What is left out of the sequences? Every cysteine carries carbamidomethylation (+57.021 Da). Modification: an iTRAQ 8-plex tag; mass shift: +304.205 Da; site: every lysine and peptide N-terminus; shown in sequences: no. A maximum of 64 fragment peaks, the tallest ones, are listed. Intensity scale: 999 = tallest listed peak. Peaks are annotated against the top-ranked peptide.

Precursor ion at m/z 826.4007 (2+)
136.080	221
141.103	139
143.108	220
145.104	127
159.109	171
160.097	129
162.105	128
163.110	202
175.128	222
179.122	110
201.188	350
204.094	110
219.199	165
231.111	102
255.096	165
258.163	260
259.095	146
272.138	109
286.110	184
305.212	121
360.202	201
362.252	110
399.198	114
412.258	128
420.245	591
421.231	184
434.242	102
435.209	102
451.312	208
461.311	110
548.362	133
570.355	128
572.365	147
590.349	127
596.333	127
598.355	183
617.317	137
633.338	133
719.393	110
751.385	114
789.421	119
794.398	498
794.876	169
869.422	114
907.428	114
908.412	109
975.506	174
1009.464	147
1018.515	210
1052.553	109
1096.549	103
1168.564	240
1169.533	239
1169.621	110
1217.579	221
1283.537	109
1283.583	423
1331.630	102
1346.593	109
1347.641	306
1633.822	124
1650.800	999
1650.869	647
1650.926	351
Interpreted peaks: none made
Ranking: no peptide assigned
Observed mass: 1650.787 Da

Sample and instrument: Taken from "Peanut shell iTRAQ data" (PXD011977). The sample was taken from Arachis hypogaea. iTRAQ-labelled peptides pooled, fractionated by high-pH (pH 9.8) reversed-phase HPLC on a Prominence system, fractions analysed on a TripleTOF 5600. The sample: run type: fraction series; material: shell; extract: high-pH reversed-phase peptide fraction; itraq channels: mixed treatment conditions. Proteolysis: trypsin. The data come from TripleTOF 5600.